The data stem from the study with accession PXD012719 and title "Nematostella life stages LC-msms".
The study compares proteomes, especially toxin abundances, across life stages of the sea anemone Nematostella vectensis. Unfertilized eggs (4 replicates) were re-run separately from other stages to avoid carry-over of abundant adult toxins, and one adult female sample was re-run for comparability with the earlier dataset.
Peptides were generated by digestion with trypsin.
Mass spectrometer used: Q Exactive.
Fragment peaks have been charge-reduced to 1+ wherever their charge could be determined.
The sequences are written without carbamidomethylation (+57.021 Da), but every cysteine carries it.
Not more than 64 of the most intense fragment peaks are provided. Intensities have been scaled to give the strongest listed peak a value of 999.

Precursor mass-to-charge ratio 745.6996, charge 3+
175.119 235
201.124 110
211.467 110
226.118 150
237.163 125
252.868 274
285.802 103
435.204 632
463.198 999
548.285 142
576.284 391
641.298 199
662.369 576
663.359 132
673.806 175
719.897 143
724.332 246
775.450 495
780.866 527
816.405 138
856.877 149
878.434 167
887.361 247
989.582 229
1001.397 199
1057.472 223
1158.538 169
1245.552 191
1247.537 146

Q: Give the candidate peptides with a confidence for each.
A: (pyro)-QFGFLVLTTSTGIMDHEEAR
Assignment confidence: 0.99
Next best: nothing close

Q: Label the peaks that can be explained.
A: y(1) at 175.119; a(4) at 435.204; b(4) at 463.198; a(5) at 548.285; b(5) at 576.284; y(5) at 641.298; y(12)++ at 673.806; y(13)++ at 724.332; y(14)++ at 780.866; y(16)-NH3++ at 878.434; y(7) at 887.361; y(9) at 1057.472; y(10) at 1158.538; y(11) at 1245.552